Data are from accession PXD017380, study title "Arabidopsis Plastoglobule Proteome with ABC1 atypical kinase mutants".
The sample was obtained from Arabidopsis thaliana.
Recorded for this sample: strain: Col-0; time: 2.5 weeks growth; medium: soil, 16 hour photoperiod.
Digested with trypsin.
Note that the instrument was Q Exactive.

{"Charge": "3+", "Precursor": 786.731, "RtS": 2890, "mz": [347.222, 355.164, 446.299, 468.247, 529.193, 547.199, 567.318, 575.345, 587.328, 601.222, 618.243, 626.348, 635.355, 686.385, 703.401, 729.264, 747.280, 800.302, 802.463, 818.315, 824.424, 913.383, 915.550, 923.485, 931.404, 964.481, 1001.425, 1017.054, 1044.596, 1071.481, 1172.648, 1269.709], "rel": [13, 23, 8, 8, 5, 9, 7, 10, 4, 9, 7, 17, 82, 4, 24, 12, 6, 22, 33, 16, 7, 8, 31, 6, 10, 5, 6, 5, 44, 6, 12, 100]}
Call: DTDNTAEALSAPQELVQEVLSK
Conf.: 0.99
Other candidates: nothing close
Mods: none
Elemental formula: C99H164N26O40
Calculated monoisotopic mass: 2357.1598 Da
Share of listed intensity explained: 94%
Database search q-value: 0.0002
Observed mass: 2357.171 Da
Order not shown by the fragments: D1-T5, S10-A11, L20-K22
Explained peaks: 347.222 is y3, 355.164 is internal PQE, 446.299 is y4, 468.247 is internal PQEL, 529.193 is b5-H2O, 547.199 is b5, 567.318 is internal PQELV, 575.345 is y5, 601.222 is b6-NH3, 618.243 is b6, 626.348 is y11-H2O++, 635.355 is y11++, 686.385 is y6-NH3, 703.401 is y6, 729.264 is b7-H2O, 747.280 is b7, 800.302 is b8-H2O, 802.463 is y7, 818.315 is b8, 913.383 is b9-H2O, 915.550 is y8, 931.404 is b9, 1001.425 is b10-NH3, 1044.596 is y9, 1172.648 is y10, 1269.709 is y11